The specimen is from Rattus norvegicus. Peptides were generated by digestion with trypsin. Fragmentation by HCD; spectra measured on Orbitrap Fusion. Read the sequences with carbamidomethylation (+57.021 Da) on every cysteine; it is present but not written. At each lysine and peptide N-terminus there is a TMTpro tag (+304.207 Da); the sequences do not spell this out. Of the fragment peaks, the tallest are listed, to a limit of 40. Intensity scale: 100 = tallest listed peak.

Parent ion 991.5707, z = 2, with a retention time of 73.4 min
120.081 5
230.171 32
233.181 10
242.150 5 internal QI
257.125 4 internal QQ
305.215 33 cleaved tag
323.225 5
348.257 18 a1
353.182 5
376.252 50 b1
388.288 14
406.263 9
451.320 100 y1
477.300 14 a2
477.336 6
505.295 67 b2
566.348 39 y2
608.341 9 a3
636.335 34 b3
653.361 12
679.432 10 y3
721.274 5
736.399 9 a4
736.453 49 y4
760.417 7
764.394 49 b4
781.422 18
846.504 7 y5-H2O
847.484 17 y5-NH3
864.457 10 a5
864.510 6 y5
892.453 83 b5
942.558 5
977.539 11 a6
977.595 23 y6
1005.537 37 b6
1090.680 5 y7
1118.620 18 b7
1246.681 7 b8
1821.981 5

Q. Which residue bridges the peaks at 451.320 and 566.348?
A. A difference of 115.028 is observed; it matches aspartate (D), residue mass 115.027.

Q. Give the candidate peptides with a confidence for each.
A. AEMQQILQGLDK
Assignment confidence: high
Also possible: none close